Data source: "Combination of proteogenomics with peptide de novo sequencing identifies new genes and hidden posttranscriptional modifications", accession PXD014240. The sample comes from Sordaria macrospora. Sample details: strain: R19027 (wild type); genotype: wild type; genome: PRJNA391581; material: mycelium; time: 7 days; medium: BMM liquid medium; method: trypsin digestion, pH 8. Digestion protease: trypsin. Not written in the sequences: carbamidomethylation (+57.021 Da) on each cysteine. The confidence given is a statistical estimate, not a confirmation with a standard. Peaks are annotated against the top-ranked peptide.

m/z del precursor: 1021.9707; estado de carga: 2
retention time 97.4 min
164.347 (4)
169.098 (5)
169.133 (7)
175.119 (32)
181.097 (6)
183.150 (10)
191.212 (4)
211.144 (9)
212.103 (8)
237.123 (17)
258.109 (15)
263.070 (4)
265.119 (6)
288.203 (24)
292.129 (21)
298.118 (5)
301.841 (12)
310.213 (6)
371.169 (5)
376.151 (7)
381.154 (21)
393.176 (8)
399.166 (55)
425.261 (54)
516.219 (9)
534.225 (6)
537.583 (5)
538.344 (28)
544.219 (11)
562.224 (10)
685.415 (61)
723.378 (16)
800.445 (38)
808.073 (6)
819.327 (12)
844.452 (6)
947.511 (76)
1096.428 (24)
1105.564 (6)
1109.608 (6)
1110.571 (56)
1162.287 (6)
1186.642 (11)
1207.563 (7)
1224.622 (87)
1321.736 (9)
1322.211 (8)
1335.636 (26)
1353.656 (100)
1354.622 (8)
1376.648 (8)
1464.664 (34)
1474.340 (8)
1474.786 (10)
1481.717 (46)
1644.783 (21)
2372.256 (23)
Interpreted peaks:
| m/z | ion |
|---|---|
| 175.12 | y1 |
| 288.20 | y2 |
| 425.26 | y3 |
| 538.34 | y4 |
| 685.42 | y5 |
| 800.45 | y6 |
| 947.51 | y7 |
| 1110.57 | y8 |
| 1224.62 | y9 |
| 1353.66 | y10 |
| 1481.72 | y11 |
| 1644.78 | y12 |
| 298.12 | b2 |
| 399.17 | b3 |
| 562.22 | b4 |
| 819.33 | b6 |
| 1096.43 | b8 |
| 1335.64 | y10-H2O |
| 381.15 | b3-H2O |
| 544.22 | b4-H2O |
| 371.17 | a3 |
| 237.12 | internal TY-CO |
| 258.11 | internal QE |
| 265.12 | internal TY |
| 292.13 | internal YQ |
| 393.18 | internal TYQ |
Match: [Gln->pyro-Glu]-QWTYQENYFDFIHLR (confident)
Modified residues: cyclisation to pyroglutamate on the N-terminus
Molecular formula: C98H127N23O26
Error: -2.6 ppm
Share of listed intensity explained: 76%
Neutral mass: 2041.927 Da